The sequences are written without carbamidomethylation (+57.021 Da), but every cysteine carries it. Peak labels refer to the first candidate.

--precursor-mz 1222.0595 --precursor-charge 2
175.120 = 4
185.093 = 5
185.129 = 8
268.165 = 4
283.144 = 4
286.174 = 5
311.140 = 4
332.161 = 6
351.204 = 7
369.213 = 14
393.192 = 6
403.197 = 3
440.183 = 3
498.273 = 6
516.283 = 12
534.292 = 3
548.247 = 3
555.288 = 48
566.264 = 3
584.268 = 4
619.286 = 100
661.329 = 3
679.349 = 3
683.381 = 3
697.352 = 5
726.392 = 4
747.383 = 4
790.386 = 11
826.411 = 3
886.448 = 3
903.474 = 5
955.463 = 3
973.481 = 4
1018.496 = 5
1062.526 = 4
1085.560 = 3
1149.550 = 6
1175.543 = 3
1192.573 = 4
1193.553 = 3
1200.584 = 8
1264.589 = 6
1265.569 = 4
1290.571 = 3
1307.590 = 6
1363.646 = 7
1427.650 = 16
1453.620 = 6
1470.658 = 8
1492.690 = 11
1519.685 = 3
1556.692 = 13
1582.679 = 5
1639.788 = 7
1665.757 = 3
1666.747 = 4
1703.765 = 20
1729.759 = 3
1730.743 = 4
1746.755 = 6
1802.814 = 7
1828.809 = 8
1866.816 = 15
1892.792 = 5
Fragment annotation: {"y5": 619.286, "y5-CH4SO": 555.288, "b4-H2O": 369.213, "b5-H2O": 516.283, "y6": 790.386, "y12": 1470.658, "b2": 185.129, "y3": 393.192, "y12-NH3": 1453.620, "y11": 1307.590, "y14": 1746.755, "b3": 286.174, "y15-NH3": 1892.792, "y7": 903.474, "y8": 1018.496, "y13-NH3": 1582.679, "b6": 697.352, "int(FY)": 311.140, "y10": 1192.573, "y1": 175.120, "int(FY-CO)": 283.144, "b8": 973.481, "b3-H2O": 268.165, "y6-CH4SO": 726.392, "int(YFE)": 440.183, "y7-NH3": 886.448, "b5": 534.292, "y10-NH3": 1175.543, "b7-H2O": 826.411, "b8-H2O": 955.463, "y14-NH3": 1729.759, "b6-H2O": 679.349, "y11-NH3": 1290.571}
Possible sequences:
* AITTFYFEYDSSDLK[Carbamyl]PEAM[Oxidation]R 85%
Calculated mass: 2442.1049 Da; Error: -0.2 ppm; Intensity explained: 61%; Bonds covered: 13 of 19; Taxon: Pseudomonas aeruginosa

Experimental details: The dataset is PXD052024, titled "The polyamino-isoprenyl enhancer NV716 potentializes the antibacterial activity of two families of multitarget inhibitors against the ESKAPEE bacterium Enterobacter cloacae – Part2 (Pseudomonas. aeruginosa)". Source organism: Pseudomonas aeruginosa BWHPSA046. Recorded for this sample: strain: PAO1; material: total cell lysate; extract: streptavidin enrichment of desthiobiotin-clicked proteins. Enzyme: trypsin. MS used: Q Exactive Plus. Peaks come from MaxQuant's processed lists, in which most multiply charged fragments are given as 1+.